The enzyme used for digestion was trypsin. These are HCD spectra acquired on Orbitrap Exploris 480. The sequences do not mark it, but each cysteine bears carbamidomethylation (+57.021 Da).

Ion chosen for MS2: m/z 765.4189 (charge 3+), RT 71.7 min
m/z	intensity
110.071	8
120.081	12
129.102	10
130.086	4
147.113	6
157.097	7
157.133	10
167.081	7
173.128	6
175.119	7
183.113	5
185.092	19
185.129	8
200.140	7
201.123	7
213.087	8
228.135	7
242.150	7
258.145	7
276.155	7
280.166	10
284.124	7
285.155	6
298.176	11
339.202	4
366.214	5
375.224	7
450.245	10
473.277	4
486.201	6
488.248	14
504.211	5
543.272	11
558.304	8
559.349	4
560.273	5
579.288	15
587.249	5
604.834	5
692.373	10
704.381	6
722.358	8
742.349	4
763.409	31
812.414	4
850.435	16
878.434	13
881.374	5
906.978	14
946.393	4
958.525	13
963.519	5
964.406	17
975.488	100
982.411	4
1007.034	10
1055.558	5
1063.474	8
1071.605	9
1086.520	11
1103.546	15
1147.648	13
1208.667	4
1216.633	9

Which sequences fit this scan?
  IAPSILSADFAHLGDQVALVEK, probability 0.99

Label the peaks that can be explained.
147.113 [y1], 276.155 [y2], 375.224 [y3], 559.349 [y5], 958.525 [y9], 1071.605 [y10], 1208.667 [y11], 604.834 [y11(2+)], 850.435 [y16(2+)], 906.978 [y17(2+)], 963.519 [y18(2+)], 1007.034 [y19(2+)], 1055.558 [y20(2+)], 185.129 [b2], 129.102 [y1-H2O], 130.086 [y1-NH3], 258.145 [y2-H2O], 157.133 [a2], 280.166 [int PSI-H2O], 298.176 [int PSI], 110.071 [Imm-H], 120.081 [Imm-F]
Likely interfering peptide: MGDTVTFETVIQPDALEFQR, 3+, precursor 766.38. Ions: 175.119 [y1], 450.245 [y3], 504.211 [b5], 579.288 [y4], 692.373 [y5], 763.409 [y6], 878.434 [y7], 881.374 [b8], 975.488 [y8], 1103.546 [y9], 1216.633 [y10]